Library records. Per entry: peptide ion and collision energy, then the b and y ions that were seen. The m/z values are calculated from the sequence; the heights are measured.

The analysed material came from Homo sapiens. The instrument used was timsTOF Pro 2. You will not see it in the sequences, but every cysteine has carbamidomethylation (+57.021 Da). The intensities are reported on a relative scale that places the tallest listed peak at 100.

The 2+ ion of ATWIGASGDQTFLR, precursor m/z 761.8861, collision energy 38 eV
288.203	100	y2
359.171	34	b3
435.271	41	y3
472.255	51	b4
529.277	25	b5
536.319	55	y4
600.314	35	b6
664.378	28	y5
779.405	40	y6
836.426	60	y7
923.458	33	y8
987.453	44	b10
994.495	34	y9
1051.517	45	y10
1164.601	24	y11
1350.680	4	y12

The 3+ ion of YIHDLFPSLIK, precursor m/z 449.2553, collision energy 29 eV
260.197	46	y2
279.186	10	y5²⁺
373.281	26	y3
414.214	8	b3
460.313	34	y4
529.241	100	b4
535.306	40	y9²⁺
557.366	50	y5
642.325	39	b5
704.434	26	y6
789.393	22	b6
817.518	33	y7
932.545	15	y8

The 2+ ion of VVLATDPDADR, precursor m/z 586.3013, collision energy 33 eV
312.228	45	b3
383.265	33	b4
476.210	15	y4
573.263	65	y5
599.340	51	b6
688.290	22	y6
696.393	46	b7
789.337	100	y7
860.374	77	y8
973.458	38	y9
1072.527	21	y10

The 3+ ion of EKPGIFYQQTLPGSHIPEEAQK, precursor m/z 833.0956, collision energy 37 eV
346.208	59	y3
355.198	40	b3
475.251	31	y4
476.248	25	y8²⁺
519.764	63	y9²⁺
525.303	79	b5
596.801	100	y11²⁺
596.803	63	b10²⁺
672.372	57	b6
701.346	57	y6
814.430	68	y7
835.435	31	b7
898.970	51	b16²⁺
986.992	50	y17²⁺
1072.045	41	y19²⁺
1120.571	72	y20²⁺
1192.596	22	y11
1192.600	40	b10
1305.680	24	y12
1305.684	28	b11